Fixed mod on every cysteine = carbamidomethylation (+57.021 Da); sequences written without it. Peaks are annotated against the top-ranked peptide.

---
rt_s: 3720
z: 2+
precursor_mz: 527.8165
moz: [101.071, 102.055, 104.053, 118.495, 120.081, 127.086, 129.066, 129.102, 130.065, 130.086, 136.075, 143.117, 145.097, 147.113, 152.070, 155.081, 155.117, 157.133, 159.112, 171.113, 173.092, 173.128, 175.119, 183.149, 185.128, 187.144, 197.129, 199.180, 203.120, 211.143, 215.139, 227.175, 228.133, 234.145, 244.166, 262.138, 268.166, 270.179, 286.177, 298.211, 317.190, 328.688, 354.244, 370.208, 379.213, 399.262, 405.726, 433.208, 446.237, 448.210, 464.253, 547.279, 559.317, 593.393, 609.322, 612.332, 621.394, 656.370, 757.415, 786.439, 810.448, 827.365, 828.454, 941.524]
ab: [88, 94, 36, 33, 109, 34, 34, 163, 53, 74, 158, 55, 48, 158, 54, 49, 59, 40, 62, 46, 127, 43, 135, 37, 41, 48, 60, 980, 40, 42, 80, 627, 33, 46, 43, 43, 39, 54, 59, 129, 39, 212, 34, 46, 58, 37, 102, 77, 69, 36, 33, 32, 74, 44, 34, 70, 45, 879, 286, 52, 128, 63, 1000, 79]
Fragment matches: y1 +R at 175.119, y3 +AA at 317.190, y4 +E at 446.237, y5 +L at 559.317, y6 +P at 656.370, y6^2 at 328.688, y7 +T at 757.415, y7^2 at 379.213, y8 +A at 828.454, y9 +L at 941.524, b2 +LL at 227.175, b3 +A at 298.211, b4 +T at 399.262, y7-H2O^2 at 370.208, y8-H2O at 810.448, y8-H2O^2 at 405.726, a2 at 199.180, internal AT-CO at 145.097, internal AT-H2O at 155.081, internal LA-CO at 157.133, internal AT at 173.092, internal PL-CO at 183.149, internal LA at 185.128, internal PL at 211.143, internal LAT-H2O at 268.166, internal LAT at 286.177, imm. E at 102.055
Hits:
1) LLATPLEAAR | 0.99
Formula: C47H83N13O14 | Theoretical neutral mass: 1053.6182 Da | Precursor error: +0.2 ppm | Backbone bonds with an ion: 8 of 9 | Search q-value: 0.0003 | Source protein: Glycosyltransferase (AXG93_900s1010, A0A176W4K2) | Position in protein: 160-169 | Species: Marchantia polymorpha | Precursor neutral mass: 1053.618 Da

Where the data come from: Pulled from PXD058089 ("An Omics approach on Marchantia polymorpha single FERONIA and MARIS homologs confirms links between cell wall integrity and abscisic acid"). Sample from Marchantia polymorpha. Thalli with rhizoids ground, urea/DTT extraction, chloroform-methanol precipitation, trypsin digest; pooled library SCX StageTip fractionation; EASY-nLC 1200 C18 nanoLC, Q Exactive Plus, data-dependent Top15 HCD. Proteolysis: trypsin. The measurements used Q Exactive Plus as the mass spectrometer and HCD for fragmentation.